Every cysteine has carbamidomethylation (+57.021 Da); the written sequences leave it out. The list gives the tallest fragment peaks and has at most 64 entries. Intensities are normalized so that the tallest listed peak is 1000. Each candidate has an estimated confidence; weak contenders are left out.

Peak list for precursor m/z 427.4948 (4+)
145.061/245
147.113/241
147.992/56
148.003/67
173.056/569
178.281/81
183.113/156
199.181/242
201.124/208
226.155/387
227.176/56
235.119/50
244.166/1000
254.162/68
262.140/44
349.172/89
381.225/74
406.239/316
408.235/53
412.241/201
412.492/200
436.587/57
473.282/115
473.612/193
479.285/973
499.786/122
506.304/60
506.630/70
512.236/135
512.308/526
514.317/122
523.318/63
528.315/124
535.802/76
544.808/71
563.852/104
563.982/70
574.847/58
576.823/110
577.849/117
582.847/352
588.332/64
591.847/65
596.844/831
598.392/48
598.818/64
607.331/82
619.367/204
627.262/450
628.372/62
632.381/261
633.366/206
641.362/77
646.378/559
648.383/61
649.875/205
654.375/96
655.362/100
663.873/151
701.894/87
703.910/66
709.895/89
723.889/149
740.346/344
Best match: (+43.01)-EVPRHLRQPGIHPK
Match probability: 0.80
Observed mass: 1705.950 Da
Fragment matches:
145.061/245 <a1>
147.113/241 <y1>
147.992/56 <?>
148.003/67 <?>
173.056/569 <b1>
178.281/81 <?>
183.113/156 <?>
199.181/242 <?>
201.124/208 <?>
226.155/387 <y2-H2O>
227.176/56 <?>
235.119/50 <?>
244.166/1000 <y2>
254.162/68 <?>
262.140/44 <?>
349.172/89 <?>
381.225/74 <y3>
406.239/316 <?>
408.235/53 <?>
412.241/201 <?>
412.492/200 <?>
436.587/57 <?>
473.282/115 <?>
473.612/193 <?>
479.285/973 <y12 3+>
499.786/122 <?>
506.304/60 <?>
506.630/70 <?>
512.236/135 <?>
512.308/526 <y13 3+>
514.317/122 <?>
523.318/63 <y9 2+>
528.315/124 <?>
535.802/76 <?>
544.808/71 <?>
563.852/104 <?>
563.982/70 <?>
574.847/58 <?>
576.823/110 <?>
577.849/117 <?>
582.847/352 <?>
588.332/64 <?>
591.847/65 <y10 2+>
596.844/831 <?>
598.392/48 <?>
598.818/64 <b10-NH3 2+>
607.331/82 <b10 2+>
619.367/204 <?>
627.262/450 <?>
628.372/62 <?>
632.381/261 <?>
633.366/206 <?>
641.362/77 <?>
646.378/559 <?>
648.383/61 <y6>
649.875/205 <?>
654.375/96 <?>
655.362/100 <b11-NH3 2+>
663.873/151 <b11 2+>
701.894/87 <?>
703.910/66 <?>
709.895/89 <?>
723.889/149 <b12-NH3 2+>
740.346/344 <?>

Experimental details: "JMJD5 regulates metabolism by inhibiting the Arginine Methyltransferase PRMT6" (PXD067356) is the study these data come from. The study's record names Homo sapiens and Mus musculus. Sample conditions: genotype: JMJD5 wild type. Protein cleavage by trypsin. Instrument: Orbitrap Fusion Lumos, HCD.